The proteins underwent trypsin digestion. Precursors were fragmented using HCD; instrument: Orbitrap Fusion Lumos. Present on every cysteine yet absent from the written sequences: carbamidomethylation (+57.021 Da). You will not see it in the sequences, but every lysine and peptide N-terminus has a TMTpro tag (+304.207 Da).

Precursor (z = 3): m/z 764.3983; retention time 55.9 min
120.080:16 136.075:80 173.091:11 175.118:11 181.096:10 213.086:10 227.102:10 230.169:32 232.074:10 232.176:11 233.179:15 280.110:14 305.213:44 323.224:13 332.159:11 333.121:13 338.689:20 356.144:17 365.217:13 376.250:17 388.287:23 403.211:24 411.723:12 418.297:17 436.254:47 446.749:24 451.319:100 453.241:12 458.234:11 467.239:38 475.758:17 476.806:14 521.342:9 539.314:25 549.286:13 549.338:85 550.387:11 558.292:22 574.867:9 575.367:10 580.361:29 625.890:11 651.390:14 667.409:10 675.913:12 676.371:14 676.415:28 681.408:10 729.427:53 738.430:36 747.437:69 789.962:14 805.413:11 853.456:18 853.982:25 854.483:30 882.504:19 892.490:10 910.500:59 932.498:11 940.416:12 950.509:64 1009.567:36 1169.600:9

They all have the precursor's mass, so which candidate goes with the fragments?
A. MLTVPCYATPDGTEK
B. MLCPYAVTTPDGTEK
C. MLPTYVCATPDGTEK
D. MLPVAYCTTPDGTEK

Which one? C, MLPTYVCATPDGTEK.

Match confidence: confident, 99%
Marked peaks: immonium Y = 136.075; int. AT = 173.091; int. PD = 213.086; int. CA = 232.074; tag ion = 305.213; int. CAT = 333.121; b1 = 436.254; y1 = 451.319; y6^2 = 475.758; a2 = 521.342; b2 = 549.338; y2 = 580.361; y3 = 681.408; b4-H2O = 729.427; y4 = 738.430; b4 = 747.437; y5 = 853.456; a5 = 882.504; b5-H2O = 892.490; b5 = 910.500; y6-H2O = 932.498; y6 = 950.509; b6 = 1009.567; b7 = 1169.600